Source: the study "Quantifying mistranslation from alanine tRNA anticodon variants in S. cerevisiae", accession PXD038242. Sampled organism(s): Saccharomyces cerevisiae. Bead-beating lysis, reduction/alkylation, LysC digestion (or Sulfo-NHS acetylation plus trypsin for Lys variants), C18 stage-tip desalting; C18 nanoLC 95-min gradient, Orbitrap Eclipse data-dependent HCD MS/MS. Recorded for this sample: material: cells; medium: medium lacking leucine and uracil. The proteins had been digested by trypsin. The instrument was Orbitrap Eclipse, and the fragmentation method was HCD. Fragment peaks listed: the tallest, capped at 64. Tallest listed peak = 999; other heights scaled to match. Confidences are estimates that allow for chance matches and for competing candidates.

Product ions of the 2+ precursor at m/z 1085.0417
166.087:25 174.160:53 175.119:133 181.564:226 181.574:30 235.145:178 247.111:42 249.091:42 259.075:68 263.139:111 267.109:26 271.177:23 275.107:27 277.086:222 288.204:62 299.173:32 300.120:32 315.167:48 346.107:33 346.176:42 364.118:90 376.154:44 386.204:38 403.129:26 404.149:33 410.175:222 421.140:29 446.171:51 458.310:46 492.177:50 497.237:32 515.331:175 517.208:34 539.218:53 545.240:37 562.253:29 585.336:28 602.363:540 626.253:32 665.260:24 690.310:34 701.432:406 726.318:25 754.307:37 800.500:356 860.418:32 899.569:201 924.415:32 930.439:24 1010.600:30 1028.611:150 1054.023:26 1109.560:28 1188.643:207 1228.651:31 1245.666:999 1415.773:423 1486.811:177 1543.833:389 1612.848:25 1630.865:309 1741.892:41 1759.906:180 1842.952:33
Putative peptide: YVM(+15.99)ESGAK(+42.01)GC(+57.02)EVVVSGK(+42.01)LR (confidence 0.90)
Formula: C92H153N25O31S2; Theoretical neutral mass: 2168.0606 Da; Precursor mass error: +3.8 ppm; Explained intensity: 90%; Cleavages seen: 17 of 18; Protein match: Small ribosomal subunit protein uS3 (RPS3, P05750); Residues: 125-143; Organism: Saccharomyces cerevisiae; Measured neutral mass: 2168.069 Da
Fragment ions:
175.12 → y1+
235.15 → a2+
247.11 → internal VM(+15.99)
249.09 → internal M(+15.99)E-CO
259.08 → internal M(+15.99)E-H2O
263.14 → b2+
271.18 → y2-NH3+
277.09 → internal M(+15.99)E
288.20 → y2+
299.17 → internal GAK(+42.01)
315.17 → internal SGK(+42.01)
346.11 → internal M(+15.99)ES-H2O
346.18 → b3-CH4SO+
364.12 → internal M(+15.99)ES
376.15 → internal VM(+15.99)E
386.20 → internal SGAK(+42.01)
410.18 → b3+
421.14 → internal M(+15.99)ESG
446.17 → internal GC(+57.02)EV
458.31 → y3+
515.33 → y4+
517.21 → internal K(+42.01)GC(+57.02)E
539.22 → b4+
562.25 → b5-CH4SO+
585.34 → y5-NH3+
602.36 → y5+
626.25 → b5+
665.26 → b6-H2O+
690.31 → b7-CH4SO+
701.43 → y6+
726.32 → b13-NH3++
754.31 → b7+
800.50 → y7+
860.42 → b8-CH4SO+
899.57 → y8+
924.42 → b8+
1010.60 → y9-H2O+
1028.61 → y9+
1188.64 → y10+
1245.67 → y11+
1415.77 → y12+
1486.81 → y13+
1543.83 → y14+
1612.85 → y15-H2O+
1630.87 → y15+
1741.89 → y16-H2O+
1759.91 → y16+
1842.95 → y17-CH4SO+